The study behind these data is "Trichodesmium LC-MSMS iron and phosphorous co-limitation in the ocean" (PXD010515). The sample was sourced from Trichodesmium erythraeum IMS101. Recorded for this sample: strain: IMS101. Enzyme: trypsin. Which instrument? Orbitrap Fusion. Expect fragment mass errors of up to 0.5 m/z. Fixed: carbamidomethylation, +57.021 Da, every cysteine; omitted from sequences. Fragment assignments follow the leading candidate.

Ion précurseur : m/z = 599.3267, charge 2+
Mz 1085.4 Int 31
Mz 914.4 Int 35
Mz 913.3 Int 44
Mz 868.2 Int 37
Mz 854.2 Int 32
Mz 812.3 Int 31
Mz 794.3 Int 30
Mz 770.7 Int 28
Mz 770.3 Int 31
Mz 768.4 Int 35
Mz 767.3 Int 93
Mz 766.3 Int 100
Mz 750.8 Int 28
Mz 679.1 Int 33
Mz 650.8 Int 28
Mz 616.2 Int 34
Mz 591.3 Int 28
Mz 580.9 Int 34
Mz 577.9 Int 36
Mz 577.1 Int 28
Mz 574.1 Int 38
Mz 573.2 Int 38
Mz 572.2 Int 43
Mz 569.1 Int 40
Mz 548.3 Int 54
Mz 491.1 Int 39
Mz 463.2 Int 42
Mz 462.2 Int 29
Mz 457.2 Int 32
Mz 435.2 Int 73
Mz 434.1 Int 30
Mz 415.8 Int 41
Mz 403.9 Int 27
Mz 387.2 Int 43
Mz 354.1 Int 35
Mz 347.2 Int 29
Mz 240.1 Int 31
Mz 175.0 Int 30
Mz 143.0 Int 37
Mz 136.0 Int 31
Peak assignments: a2 at 143.0 | y1 at 175.0 | y3 at 435.2 | y7++ at 457.2 | y4 at 548.3 | y5 at 679.1 | y6 at 766.3 | y7 at 913.3
Matches: {"LGNFSMILFR": "99%"}
Modifications: none
Elemental formula: C56H88N14O13S
Calculated mass: 1196.6376 Da
Error: +1.0 ppm
Bond coverage: 6 of 9
From protein: Pseudouridine synthase (Tery_1849, Q114G9)
Position in protein: 226-235